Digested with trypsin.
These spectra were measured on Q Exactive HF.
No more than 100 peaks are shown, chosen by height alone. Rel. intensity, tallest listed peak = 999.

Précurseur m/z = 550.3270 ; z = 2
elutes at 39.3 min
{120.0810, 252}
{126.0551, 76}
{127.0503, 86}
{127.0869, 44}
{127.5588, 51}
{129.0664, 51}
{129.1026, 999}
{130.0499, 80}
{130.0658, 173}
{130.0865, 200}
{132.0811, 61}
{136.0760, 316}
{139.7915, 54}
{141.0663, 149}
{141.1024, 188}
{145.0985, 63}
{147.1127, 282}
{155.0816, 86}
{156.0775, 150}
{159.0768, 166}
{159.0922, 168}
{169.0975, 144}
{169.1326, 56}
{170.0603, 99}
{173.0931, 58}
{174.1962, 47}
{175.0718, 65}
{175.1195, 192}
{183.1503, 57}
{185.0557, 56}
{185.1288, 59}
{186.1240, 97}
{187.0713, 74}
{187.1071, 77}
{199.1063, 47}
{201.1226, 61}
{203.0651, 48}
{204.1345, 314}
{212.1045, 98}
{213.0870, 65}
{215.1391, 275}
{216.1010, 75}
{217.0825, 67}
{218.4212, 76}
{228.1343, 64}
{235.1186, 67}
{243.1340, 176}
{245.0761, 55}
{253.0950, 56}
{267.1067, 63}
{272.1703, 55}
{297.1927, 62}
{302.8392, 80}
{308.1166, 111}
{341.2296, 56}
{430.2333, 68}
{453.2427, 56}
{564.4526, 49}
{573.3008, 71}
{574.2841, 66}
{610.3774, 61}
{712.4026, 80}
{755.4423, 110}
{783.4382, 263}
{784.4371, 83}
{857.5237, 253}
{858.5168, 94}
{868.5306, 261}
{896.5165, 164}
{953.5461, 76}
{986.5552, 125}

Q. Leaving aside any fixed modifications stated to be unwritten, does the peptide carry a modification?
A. None to report.

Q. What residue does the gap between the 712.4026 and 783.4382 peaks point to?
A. The peaks are 71.0356 apart, matching alanine (A) with residue mass 71.0371.

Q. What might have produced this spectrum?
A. LEAIREAIGK [99%]

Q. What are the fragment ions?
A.
mz,ion
129.1026,y1-H2O
130.0865,y1-NH3
147.1127,y1
186.1240,y2-H2O
187.1071,y2-NH3
204.1345,y2
215.1391,a2
243.1340,b2
341.2296,int(AIR)
712.4026,b6
755.4423,a7
783.4382,b7
784.4371,b7 isotope
857.5237,y8
868.5306,a8
896.5165,b8
953.5461,b9
986.5552,y9

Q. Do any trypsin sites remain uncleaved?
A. The missed-cleavage count is 1, with no cut after R5.

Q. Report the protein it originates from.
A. chitinase (CNMCM8927_000900, A0AAN5YJ33, Aspergillus lentulus), residues 154 to 163 (shared; other genes: 2).

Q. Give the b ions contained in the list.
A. b2, b6, b7, b8 and b9.